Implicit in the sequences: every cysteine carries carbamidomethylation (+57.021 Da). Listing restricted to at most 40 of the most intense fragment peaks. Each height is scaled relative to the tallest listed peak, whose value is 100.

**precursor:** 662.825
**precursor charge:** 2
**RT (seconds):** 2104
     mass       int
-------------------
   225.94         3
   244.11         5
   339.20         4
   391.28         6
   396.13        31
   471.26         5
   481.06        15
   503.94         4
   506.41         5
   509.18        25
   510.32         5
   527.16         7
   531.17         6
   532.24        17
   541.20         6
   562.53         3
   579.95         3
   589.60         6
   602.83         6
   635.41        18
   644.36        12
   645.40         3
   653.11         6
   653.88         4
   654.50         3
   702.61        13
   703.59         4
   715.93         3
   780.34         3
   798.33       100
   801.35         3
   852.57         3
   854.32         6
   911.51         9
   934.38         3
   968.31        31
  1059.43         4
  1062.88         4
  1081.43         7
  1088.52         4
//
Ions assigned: y(3) +FPK at 391.28; y(4) +D at 506.41; y(5) +E at 635.41; y(6) +Y at 798.33; y(7) +I at 911.51; y(8) +G at 968.31; b(5) at 527.16; b(8) +YED at 934.38; y(6)-H2O at 780.34; y(9)-H2O 2+ at 532.24; b(3)-H2O at 339.20; b(4)-H2O at 396.13; b(5)-H2O at 509.18; b(7)-H2O at 801.35
Peptide: ENIGIYEDFPK
Reliability: confident, 99%
Mods: none
Formula: C61H89N13O20
Theoretical neutral mass: 1323.6347 Da
Explained intensity: 65%
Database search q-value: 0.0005
Neutral mass: 1323.635 Da

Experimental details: Species listed for the study: Acetobacterium wieringae and Anaerotignum neopropionicum DSM 3847. Recorded for this sample: strain: Acetobacterium wieringae strain JM + Anaerotignum neopropionicum DSM 3847; material: cell pellet; treatment: carbon monoxide with 20 mM acetate; medium: basal medium with 1 mM formate, 0.1 g/L yeast extract, 20 mM acetate, CO/N2/CO2 (50:30:20) headspace; time: day 15; extract: SDS lysate, in-gel trypsin digest; fraction: gel slice 3. Protease: trypsin. Instrument used: LTQ Orbitrap. Fragmentation used: CID. Low-resolution MS/MS; allow 0.5 m/z on fragment masses.